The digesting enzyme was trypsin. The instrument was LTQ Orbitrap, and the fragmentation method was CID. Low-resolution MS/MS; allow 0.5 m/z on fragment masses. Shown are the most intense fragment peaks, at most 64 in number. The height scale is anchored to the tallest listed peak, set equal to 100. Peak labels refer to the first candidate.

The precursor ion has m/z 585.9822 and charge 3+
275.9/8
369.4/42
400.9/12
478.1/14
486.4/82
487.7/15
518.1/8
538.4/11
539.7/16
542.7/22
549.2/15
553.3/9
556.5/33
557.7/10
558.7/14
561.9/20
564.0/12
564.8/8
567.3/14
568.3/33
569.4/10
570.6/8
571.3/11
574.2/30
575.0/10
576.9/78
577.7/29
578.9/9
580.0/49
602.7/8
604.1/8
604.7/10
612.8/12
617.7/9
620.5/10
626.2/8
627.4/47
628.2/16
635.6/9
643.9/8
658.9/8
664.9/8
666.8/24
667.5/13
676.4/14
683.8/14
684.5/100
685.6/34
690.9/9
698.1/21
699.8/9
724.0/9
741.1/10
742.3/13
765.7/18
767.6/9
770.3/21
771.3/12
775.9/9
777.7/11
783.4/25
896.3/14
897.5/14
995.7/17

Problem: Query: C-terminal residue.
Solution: R = arginine.

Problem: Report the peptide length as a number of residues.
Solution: A total of 16 residues.

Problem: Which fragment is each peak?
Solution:
* 369.4 = y3
* 556.5 = y10²⁺
* 574.2 = b5
* 580.0 = parent-H2O³⁺
* 627.4 = y12²⁺
* 683.8 = y13²⁺
* 698.1 = y6
* 741.1 = y14²⁺

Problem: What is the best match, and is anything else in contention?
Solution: QFNIAAGVEKDTLPPR
Match confidence: 0.99

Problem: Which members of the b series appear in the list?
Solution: b5.